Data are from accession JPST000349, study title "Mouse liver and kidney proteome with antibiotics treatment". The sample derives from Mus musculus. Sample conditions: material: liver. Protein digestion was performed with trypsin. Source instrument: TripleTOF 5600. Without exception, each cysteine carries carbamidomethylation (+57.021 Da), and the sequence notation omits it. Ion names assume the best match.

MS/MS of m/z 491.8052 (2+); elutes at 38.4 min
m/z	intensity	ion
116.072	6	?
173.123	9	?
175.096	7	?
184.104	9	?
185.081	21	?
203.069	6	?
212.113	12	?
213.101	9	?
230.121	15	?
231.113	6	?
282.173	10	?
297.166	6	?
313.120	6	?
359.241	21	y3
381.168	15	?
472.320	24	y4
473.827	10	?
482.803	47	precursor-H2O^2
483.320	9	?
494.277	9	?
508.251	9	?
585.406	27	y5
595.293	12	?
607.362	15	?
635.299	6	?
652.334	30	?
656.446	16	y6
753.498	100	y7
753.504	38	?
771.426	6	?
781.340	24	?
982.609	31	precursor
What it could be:
1) QTPALIAIR: confident, 99%
Elemental formula: C44H79N13O12; Explained intensity: 47%; From protein: 3-alpha-hydroxysteroid dehydrogenase type 1 (Akr1c14, Q91WT7); Neutral mass: 981.596 Da